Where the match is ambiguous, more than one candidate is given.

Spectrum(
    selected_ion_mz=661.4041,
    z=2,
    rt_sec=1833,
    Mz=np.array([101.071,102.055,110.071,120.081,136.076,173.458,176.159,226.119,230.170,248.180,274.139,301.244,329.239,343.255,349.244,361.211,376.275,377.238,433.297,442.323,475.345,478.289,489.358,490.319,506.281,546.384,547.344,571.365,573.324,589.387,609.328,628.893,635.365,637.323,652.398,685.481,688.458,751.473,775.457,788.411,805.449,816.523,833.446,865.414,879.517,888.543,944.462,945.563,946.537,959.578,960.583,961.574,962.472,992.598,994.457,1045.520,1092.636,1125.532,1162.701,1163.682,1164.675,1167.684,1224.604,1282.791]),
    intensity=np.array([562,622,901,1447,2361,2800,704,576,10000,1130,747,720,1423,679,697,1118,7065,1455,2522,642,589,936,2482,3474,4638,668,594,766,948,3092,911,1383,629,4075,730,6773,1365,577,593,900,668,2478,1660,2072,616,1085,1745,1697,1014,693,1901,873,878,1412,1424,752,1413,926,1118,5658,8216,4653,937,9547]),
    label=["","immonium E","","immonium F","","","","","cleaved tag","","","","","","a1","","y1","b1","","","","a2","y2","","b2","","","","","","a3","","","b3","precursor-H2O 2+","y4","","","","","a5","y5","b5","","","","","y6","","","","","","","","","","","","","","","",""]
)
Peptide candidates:
1. (tmt)-FEMPVLK(tmt) (high)
Calculated monoisotopic mass: 1320.7881 Da
Precursor error: +4.2 ppm
Share of listed intensity explained: 38%
Taxon: Homo sapiens
Neutral mass: 1320.794 Da

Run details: organism=Homo sapiens. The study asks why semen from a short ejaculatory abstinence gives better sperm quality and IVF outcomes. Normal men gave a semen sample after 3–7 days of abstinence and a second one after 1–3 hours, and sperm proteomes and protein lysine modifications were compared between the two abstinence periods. Recorded for this sample: material: sperm from semen; clinical group: normal. Enzyme used for proteolysis: trypsin. The measurements used Orbitrap Fusion as the mass spectrometer and HCD for fragmentation.